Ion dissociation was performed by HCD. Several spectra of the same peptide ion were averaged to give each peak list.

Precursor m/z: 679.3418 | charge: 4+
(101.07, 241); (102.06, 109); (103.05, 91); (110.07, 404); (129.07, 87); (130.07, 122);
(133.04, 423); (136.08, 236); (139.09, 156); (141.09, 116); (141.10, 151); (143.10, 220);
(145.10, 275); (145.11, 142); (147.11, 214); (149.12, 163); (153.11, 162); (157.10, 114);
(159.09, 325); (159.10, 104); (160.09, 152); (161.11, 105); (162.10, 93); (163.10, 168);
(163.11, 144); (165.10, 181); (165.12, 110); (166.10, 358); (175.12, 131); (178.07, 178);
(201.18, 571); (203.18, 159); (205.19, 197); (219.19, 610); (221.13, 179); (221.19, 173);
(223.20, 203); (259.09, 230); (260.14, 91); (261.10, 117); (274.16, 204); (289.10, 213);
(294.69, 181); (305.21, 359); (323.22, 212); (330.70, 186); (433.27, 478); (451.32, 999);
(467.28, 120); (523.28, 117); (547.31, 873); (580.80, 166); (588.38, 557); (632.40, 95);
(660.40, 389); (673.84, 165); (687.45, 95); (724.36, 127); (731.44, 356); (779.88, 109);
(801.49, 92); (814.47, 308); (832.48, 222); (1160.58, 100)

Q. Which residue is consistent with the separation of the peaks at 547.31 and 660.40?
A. The residue mass of leucine or isoleucine (L/I) is 113.08, which matches the gap of 113.09.

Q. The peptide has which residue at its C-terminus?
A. K (lysine).

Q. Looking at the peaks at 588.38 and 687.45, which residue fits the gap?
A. The gap equals 99.07 and corresponds to valine (V), which has a residue mass of 99.07.

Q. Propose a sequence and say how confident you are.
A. [iTRAQ8plex]-QNLATFC[Carbamidomethyl]QTWDDENVHK[iTRAQ8plex], probability 0.99

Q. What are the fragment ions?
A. y1 (451.32); y2 (588.38); y2++ (294.69); y3 (687.45); y4 (801.49); y6++ (523.28); y7 (1160.58); y7++ (580.80); y8++ (673.84); y9++ (724.36); b1 (433.27); b2 (547.31); b3 (660.40); b4 (731.44); b5 (832.48); y10-NH3++ (779.88); b5-H2O (814.47); a3 (632.40); int C[Carbamidomethyl]Q-CO (261.10); int C[Carbamidomethyl]Q (289.10); immonium Q (101.07); immonium E (102.06); immonium H (110.07); immonium C(cam) (133.04); immonium W (159.09); intact tag (305.21)